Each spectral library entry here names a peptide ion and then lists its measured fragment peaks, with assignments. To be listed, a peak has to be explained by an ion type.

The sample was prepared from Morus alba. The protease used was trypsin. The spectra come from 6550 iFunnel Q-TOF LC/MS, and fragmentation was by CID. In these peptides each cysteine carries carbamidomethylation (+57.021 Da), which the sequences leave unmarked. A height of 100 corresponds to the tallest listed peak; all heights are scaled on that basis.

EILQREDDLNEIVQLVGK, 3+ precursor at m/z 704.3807
(72.079, 65)(imm V) (86.095, 100)(imm L/I) (102.053, 39)(a1) (147.111, 17)(y1)
(204.132, 43)(y2) (215.139, 41)(a2) (216.098, 19)(int NE-CO) (244.090, 15)(int NE)
(322.211, 16)(y6^2+) (356.214, 15)(b3) (416.277, 15)(y4) (500.286, 17)(y9^2+)
(614.346, 14)(y11^2+) (643.408, 47)(y6) (678.317, 27)(b11^2+) (734.869, 10)(b12^2+)
(756.499, 23)(y7) (926.489, 11)(y16-NH3^2+) (935.015, 31)(y16^2+) (935.511, 43)(y16^2+ M+1)
(999.459, 16)(b8) (999.570, 18)(y9)
Confidence: secure

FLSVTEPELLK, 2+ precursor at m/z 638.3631
(70.063, 12)(imm P) (72.081, 29)(imm V) (84.044, 9)(imm E-H2O) (84.080, 5)(imm K-NH3)
(86.095, 70)(imm L/I) (120.079, 100)(imm F) (147.111, 7)(y1) (233.164, 70)(a2)
(260.201, 10)(y2) (261.157, 64)(b2) (330.176, 20)(b3-H2O) (340.186, 5)(int PEL)
(348.195, 17)(b3) (429.247, 14)(b4-H2O) (447.256, 13)(b4) (508.283, 6)(y9^2+)
(556.320, 8)(y10-NH3^2+) (599.371, 22)(y5) (629.363, 29)(precursor-H2O^2+) (728.426, 14)(y6)
(829.464, 49)(y7) (928.523, 9)(y8) (1015.560, 93)(y9) (1128.635, 5)(y10)
Confidence: secure

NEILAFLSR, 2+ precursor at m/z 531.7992
(86.095, 100)(imm L/I) (120.081, 16)(imm F) (175.118, 6)(y1) (226.081, 16)(b2-H2O)
(244.092, 27)(b2) (245.121, 7)(y2-NH3) (262.149, 8)(y2) (353.709, 5)(y6^2+)
(357.177, 22)(b3) (470.253, 15)(b4) (523.291, 7)(precursor-NH3^2+) (593.344, 22)(y5)
(706.419, 25)(y6) (819.503, 25)(y7)
Confidence: secure